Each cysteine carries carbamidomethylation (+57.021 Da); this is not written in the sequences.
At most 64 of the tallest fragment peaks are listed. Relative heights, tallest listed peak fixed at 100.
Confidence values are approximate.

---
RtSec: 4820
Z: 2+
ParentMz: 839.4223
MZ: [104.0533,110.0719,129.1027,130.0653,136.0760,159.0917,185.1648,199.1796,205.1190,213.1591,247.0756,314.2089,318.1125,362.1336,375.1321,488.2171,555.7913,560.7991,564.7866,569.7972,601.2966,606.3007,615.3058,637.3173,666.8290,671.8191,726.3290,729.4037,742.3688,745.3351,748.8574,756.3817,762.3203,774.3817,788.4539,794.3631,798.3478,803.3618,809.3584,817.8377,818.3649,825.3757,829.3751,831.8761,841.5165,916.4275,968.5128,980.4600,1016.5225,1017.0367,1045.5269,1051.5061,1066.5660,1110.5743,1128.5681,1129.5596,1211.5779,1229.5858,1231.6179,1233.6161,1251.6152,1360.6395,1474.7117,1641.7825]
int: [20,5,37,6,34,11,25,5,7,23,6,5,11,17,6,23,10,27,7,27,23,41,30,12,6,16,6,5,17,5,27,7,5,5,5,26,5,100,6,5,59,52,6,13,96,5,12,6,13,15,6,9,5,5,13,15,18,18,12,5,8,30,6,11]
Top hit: DMAGLLKPAACTMLVS
Confidence in the match: 99%
Formula: C71H124N18O22S3
Calculated mass: 1676.8300 Da
Precursor error: +0.0 ppm
Intensity explained: 26%
Protein match: Pyruvate carboxylase, mitochondrial (Pc, P52873)
Protein positions: 742-757
Observed mass: 1676.830 Da
Termini: one end was not made by the enzyme
Assigned peaks: immonium M (104.0533) | y2 (205.1190) | b2 (247.0756) | b3 (318.1125) | b4 (375.1321) | b5 (488.2171) | b11++ (564.7866) | b6 (601.2966) | b12-H2O++ (606.3007) | b12++ (615.3058) | b13-H2O++ (671.8191) | b7 (729.4037) | b10 (968.5128) | b11 (1128.5681) | b12-H2O (1211.5779) | b12 (1229.5858) | b13 (1360.6395)

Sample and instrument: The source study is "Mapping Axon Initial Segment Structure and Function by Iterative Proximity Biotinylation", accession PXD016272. Species sampled: Rattus norvegicus. Conditions of this sample: strain: Sprague-Dawley; material: primary hippocampal neurons; extract: streptavidin pull-down of biotinylated proteins. Enzymatic digestion was performed using trypsin. Peptide fragmentation: HCD.